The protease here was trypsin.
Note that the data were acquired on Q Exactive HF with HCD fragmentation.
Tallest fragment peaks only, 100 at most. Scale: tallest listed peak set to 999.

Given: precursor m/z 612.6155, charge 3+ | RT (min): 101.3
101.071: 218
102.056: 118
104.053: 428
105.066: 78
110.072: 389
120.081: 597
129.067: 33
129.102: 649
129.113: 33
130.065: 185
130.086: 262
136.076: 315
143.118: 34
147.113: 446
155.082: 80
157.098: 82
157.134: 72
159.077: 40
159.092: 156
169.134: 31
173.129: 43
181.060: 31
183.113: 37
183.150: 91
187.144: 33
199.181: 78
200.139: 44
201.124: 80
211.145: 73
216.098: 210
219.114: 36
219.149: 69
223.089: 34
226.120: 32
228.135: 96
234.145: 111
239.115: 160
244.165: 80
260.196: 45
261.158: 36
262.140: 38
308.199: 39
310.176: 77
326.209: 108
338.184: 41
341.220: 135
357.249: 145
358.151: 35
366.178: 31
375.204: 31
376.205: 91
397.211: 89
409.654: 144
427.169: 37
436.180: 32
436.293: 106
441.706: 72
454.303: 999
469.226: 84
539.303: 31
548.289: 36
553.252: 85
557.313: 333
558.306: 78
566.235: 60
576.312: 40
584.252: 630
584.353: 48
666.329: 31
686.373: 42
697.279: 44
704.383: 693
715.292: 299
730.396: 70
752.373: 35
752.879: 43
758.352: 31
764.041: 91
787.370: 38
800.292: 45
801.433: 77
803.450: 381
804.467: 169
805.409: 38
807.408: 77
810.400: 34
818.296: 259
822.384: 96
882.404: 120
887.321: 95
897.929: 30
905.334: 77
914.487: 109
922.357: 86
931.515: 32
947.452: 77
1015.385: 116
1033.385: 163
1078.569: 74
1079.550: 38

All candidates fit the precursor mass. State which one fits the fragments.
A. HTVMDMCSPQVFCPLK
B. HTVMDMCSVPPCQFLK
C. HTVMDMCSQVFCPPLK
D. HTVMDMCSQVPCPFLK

C = HTVMDMCSQVFCPPLK. The number of matched b and y ions is 13 for A, 12 for B, 18 for C and 15 for D.

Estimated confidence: 0.99
Assignments:
454.303  y4+
704.383  y6+
129.102  y1-H2O+
584.252  b5+
120.081  immonium F
147.113  y1+
104.053  immonium M
110.072  immonium H
803.450  y7+
557.313  y5+
715.292  b6+
130.086  y1-NH3+
818.296  b7+
101.071  immonium Q
216.098  internal SQ
1033.385  b9+
239.115  b2+
357.249  y3+
409.654  b7++
1015.385  b9-H2O+
914.487  y8-NH3+
436.293  y4-H2O+
228.135  internal QV
887.321  b8-H2O+
183.150  internal PL-CO
469.226  b4+
201.124  internal TV
905.334  b8+
211.145  internal PL
566.235  b5-H2O+
800.292  b7-H2O+
260.196  y2+
200.139  internal QV-CO
697.279  b6-H2O+
173.129  internal TV-CO
338.184  b3+
308.199  internal PPL
183.113  internal TV-H2O
358.151  b6++
931.515  y8+
375.204  internal QVF